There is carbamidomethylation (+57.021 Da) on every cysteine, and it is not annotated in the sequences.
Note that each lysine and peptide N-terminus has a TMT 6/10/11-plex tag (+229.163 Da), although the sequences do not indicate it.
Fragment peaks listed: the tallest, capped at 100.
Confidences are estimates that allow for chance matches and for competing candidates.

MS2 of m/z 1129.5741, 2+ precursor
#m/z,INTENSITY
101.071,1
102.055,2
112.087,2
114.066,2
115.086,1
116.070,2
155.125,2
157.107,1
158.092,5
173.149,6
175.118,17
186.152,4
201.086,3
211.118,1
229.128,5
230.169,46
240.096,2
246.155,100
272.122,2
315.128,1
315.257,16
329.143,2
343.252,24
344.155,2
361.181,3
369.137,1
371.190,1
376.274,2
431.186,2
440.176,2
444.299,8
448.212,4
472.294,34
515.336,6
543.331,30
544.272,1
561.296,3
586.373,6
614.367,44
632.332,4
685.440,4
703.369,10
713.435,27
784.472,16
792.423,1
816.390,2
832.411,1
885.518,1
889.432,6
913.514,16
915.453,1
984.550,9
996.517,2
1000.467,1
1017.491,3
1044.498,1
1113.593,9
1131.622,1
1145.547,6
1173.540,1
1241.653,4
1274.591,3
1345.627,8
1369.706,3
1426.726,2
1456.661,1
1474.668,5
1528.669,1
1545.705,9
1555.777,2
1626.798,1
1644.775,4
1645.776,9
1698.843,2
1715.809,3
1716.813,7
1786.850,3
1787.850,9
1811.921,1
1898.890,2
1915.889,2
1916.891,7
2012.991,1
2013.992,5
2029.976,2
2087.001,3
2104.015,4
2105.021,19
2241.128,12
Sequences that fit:
  LEAAVAEAEQQGEAALSDAR (confidence 0.99)
Modifications: only the fixed ones | Mass error: -2.3 ppm | Explained intensity: 82% | Backbone bonds with an ion: 19 of 19 | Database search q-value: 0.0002
Fragment ions: 246.16 = y2; 230.17 = whole tag; 614.37 = b4; 472.29 = b2; 543.33 = b3; 713.44 = b5; 343.25 = b1; 175.12 = y1; 913.51 = b7; 315.26 = a1; 784.47 = b6; 703.37 = y7; 1545.71 = y15; 984.55 = b8; 1113.59 = b9; 1345.63 = y13; 444.30 = a2; 889.43 = y9; 586.37 = a4; 1145.55 = y11; 515.34 = a3; 229.13 = y2-NH3; 158.09 = y1-NH3; 1474.67 = y14; 1241.65 = b10; 632.33 = y6; 448.21 = y4; 1644.78 = y16; 685.44 = a5; 561.30 = y5; 1369.71 = b11; 361.18 = y3; 1017.49 = y10; 1274.59 = y12; 201.09 = int. EA; 1786.85 = y18; 1715.81 = y17; 112.09 = immonium R-NH3; 272.12 = int. EAA; 1426.73 = b12; 1915.89 = y19; 1555.78 = b13; 329.14 = int. AEQ; 102.06 = immonium E; 344.16 = y3-NH3; 431.19 = y4-NH3; 832.41 = y8; 885.52 = a7; 101.07 = immonium Q; 1000.47 = y10-NH3; 157.11 = y1-H2O; 544.27 = y5-NH3; 1528.67 = y15-NH3; 2012.99 = b18; 371.19 = int. EAAV; 1626.80 = b14; 1456.66 = y14-H2O; 315.13 = int. QGE

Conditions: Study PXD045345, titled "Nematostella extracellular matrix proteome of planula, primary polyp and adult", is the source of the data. Derived from Nematostella vectensis. Sample details: material: decellularized mesoglea (extracellular matrix). Digest: trypsin. Mass spectrometer: Q Exactive.